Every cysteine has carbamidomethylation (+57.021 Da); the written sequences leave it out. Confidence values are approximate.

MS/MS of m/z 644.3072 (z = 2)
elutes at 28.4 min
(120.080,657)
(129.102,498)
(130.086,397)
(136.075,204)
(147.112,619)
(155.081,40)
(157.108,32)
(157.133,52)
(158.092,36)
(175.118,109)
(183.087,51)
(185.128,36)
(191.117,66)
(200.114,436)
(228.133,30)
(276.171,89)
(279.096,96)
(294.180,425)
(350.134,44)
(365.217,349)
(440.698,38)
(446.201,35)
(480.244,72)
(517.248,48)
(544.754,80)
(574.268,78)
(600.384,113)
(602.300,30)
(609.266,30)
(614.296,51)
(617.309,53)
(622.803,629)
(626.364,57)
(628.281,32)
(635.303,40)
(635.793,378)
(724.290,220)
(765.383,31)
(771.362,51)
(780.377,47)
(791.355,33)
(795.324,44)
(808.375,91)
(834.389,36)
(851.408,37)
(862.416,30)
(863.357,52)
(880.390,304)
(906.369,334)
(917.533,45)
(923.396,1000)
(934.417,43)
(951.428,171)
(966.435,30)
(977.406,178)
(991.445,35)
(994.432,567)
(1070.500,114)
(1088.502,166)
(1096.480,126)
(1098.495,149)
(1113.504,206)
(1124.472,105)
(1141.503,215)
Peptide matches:
#1 [+43.0058]-RPGYGAYDAFK	99%
PTMs: carbamylation on the N-terminus
Chemical formula: C59H82N16O17
Monoisotopic mass: 1286.6044 Da
Explained intensity: 75%
Species: Homo sapiens
Assignments: 147.112 y1 +K, 294.180 y2 +F, 365.217 y3 +A, 480.244 y4 +D, 771.362 y7 +GAY, 934.417 y8 +Y, 991.445 y9 +G, 1088.502 y10 +P, 544.754 y10(2+), 200.114 b1 +[+43.0058]-R, 517.248 b4 +PGY, 574.268 b5 +G, 808.375 b7 +AY, 923.396 b8 +D, 994.432 b9 +A, 1141.503 b10 +F, 129.102 y1-H2O, 130.086 y1-NH3, 276.171 y2-H2O, 1070.500 y10-H2O, 628.281 b6-NH3, 906.369 b8-NH3, 977.406 b9-NH3, 1124.472 b10-NH3, 780.377 a7, 966.435 a9, 1113.504 a10, 635.303 p-H2O(2+), 635.793 p-NH3(2+), 155.081 int PG, 279.096 int YD, 350.134 int AYD, 446.201 int PGYGA, 609.266 int PGYGAY, 120.080 imm. F, 136.075 imm. Y

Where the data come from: Organism(s): Homo sapiens. For digestion, trypsin was used. Fragment ions were generated by HCD.